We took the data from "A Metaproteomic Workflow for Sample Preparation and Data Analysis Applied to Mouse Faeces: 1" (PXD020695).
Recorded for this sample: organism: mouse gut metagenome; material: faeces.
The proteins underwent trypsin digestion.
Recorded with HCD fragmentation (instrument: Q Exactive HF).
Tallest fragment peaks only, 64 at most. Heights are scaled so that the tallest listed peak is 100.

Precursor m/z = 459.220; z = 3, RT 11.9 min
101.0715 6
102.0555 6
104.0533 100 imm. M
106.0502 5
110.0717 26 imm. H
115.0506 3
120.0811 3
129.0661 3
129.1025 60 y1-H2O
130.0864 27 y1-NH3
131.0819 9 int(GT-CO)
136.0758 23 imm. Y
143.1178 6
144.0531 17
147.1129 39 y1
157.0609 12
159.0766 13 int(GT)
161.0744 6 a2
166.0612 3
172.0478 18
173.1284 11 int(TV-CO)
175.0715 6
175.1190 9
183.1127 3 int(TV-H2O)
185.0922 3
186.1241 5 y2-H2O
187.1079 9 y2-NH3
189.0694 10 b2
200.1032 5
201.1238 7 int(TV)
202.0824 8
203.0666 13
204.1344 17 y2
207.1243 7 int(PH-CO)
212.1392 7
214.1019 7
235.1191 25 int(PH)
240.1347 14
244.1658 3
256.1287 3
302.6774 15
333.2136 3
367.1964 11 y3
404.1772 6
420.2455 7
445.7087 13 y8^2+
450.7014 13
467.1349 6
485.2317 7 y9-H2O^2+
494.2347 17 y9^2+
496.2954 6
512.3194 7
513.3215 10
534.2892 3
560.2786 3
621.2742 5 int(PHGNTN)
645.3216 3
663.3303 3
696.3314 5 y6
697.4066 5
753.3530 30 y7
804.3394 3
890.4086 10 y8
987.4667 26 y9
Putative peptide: MGTVPHGNTNYGK (very strong)
Modifications: none
Elemental formula: C58H90N18O19S
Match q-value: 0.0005
Order not shown by the fragments: M1-G2, T3-V4, N8-N10